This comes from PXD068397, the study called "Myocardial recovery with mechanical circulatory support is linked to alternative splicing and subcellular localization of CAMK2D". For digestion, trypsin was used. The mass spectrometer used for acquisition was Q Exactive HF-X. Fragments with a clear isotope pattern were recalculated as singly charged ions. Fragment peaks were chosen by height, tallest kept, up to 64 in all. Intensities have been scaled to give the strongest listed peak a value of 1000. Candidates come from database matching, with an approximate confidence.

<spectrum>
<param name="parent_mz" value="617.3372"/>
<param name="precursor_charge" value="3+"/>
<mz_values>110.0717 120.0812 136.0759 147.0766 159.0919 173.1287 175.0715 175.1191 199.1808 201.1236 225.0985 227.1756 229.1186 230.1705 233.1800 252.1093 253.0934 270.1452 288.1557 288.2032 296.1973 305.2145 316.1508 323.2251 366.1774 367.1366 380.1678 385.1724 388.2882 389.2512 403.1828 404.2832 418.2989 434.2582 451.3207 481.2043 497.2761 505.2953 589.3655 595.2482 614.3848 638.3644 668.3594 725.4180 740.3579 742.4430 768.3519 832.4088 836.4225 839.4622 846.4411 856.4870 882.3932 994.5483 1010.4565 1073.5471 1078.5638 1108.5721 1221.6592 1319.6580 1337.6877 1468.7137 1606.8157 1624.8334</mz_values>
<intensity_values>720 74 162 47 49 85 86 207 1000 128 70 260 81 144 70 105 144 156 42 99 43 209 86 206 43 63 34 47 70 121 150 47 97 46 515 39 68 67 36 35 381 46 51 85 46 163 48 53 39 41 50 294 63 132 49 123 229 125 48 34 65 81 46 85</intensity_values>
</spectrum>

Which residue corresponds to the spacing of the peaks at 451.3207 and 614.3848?
The gap comes to 163.0641. The residue that fits is tyrosine (Y), residue mass 163.0633.

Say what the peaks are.
110.07	immonium H
136.08	immonium Y
147.08	internal-SS-CO
173.13	internal-LS-CO
175.07	internal-SS
199.18	a(2)
201.12	internal-LS
225.10	internal-DH-CO
227.18	b(2)
229.12	internal-LD
252.11	internal-HN
253.09	internal-DH
270.15	internal-LSS-H2O
288.16	internal-LSS
296.20	b(3)-H2O
305.21	cleaved tag
316.15	internal-SLD
366.18	internal-IDH
367.14	internal-DHN
380.17	internal-HNQ
403.18	internal-SSLD
451.32	y(1)
481.20	internal-DIDH
497.28	y(5)^2+
614.38	y(2)
725.42	y(3)-NH3
742.44	b(7)
856.49	y(4)
1108.57	b(10)
1221.66	y(7)
1319.66	y(8)-NH3
1606.82	y(11)-NH3

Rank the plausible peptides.
LLSSLDIDHNQYK(tmtpro)
Estimated probability: 0.99

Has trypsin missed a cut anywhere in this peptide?
Missed sites: 0.